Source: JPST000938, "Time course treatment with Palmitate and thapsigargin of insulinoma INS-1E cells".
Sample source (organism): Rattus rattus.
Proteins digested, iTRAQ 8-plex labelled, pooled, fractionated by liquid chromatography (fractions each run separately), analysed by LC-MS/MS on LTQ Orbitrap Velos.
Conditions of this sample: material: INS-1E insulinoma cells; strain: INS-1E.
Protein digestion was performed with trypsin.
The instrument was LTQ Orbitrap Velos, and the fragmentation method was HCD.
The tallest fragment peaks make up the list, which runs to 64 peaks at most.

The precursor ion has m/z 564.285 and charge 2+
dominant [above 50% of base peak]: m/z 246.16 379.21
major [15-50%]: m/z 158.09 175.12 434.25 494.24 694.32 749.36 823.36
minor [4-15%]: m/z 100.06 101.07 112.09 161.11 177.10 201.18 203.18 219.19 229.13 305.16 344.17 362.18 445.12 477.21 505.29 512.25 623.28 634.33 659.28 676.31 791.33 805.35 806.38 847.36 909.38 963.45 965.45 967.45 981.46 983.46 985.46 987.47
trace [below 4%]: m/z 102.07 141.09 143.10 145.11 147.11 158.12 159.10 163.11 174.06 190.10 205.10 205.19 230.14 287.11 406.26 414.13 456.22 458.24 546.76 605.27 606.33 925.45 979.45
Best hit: [iTRAQ8plex]-EAEDGFR, probability 0.99
Mods: an iTRAQ 8-plex tag on the N-terminus
Calculated mass: 1126.5562 Da
Bonds covered: 6 of 6
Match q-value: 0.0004
Observed mass: 1126.555 Da
Order not fixed by the main ion series: none
Annotated peaks:
379.21  y3
175.12  y1
434.25  b1
694.32  y6
158.09  y1-NH3
749.36  b4
494.24  y4
806.38  b5
505.29  b2
634.33  b3
177.10  int. GF-CO
362.18  y3-NH3
676.31  y6-H2O
305.16  y2-NH3
477.21  y4-NH3
623.28  y5
112.09  Imm-R-NH3
205.10  int. GF
406.26  a1
606.33  a3
605.27  y5-H2O